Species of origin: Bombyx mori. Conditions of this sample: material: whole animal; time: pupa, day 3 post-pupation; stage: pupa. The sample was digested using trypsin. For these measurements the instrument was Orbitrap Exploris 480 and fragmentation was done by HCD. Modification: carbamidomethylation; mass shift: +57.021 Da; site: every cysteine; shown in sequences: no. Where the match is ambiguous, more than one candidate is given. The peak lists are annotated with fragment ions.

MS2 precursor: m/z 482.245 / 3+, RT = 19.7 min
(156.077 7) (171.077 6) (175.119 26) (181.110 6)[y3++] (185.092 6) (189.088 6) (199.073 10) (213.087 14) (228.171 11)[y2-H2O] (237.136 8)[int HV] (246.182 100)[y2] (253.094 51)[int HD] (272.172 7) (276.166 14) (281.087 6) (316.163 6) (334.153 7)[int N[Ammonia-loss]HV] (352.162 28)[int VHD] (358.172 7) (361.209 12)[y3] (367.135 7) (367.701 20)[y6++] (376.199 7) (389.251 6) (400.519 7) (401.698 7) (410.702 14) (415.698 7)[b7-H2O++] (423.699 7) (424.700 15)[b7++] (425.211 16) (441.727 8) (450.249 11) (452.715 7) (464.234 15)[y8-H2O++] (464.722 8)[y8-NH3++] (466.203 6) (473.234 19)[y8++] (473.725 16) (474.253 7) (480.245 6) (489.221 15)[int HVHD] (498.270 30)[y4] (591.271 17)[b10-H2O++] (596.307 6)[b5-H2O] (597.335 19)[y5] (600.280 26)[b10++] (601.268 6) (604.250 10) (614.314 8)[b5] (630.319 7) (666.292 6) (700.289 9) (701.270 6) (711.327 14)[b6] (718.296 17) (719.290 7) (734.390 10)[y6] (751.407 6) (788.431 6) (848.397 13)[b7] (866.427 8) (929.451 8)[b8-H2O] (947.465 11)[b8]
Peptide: EEIKNN[Ammonia-loss]HVHDVK
Match confidence: medium, 80%
Other possibilities: EEIKN[Ammonia-loss]NHVHDVK (very low, 5%)
Organism: Bombyx mori
Observed mass: 1443.713 Da